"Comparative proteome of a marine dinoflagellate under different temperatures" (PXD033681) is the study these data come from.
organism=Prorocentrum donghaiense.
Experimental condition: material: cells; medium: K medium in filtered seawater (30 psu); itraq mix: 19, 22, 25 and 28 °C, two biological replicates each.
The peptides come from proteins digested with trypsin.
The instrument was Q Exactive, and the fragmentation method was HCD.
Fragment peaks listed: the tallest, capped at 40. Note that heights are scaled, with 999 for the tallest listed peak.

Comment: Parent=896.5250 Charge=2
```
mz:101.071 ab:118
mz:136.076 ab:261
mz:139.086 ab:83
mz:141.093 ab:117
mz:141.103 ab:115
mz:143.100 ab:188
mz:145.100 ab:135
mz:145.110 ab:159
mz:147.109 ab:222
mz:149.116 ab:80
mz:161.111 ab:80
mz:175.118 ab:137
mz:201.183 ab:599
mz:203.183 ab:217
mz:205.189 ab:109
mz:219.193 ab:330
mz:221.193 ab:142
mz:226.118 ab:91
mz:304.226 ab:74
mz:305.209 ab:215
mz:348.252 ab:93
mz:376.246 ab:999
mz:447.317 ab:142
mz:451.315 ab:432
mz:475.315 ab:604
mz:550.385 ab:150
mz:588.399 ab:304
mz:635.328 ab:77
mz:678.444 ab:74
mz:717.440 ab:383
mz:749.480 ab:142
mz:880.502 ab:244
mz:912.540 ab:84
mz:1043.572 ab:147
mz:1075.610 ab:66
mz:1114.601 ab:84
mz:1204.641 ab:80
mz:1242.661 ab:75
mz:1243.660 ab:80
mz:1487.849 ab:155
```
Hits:
1) (+304.21)-AVLEYYAQVK(+304.21) 99%
Chemical formula: C70[13C]14H134N18[15N]2O22
Mass error: -2.1 ppm
Intensity explained: 61%
Bond coverage: 9 of 9
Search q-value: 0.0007
Residues whose order the peaks leave open: none
Annotation: 101.071 imm(Q), 136.076 imm(Y), 305.209 cleaved tag, 348.252 a1, 376.246 b1, 447.317 a2, 451.315 y1, 475.315 b2, 550.385 y2, 588.399 b3, 678.444 y3, 717.440 b4, 749.480 y4, 880.502 b5, 912.540 y5, 1043.572 b6, 1075.610 y6, 1114.601 b7, 1204.641 y7, 1242.661 b8, 1243.660 b8 13C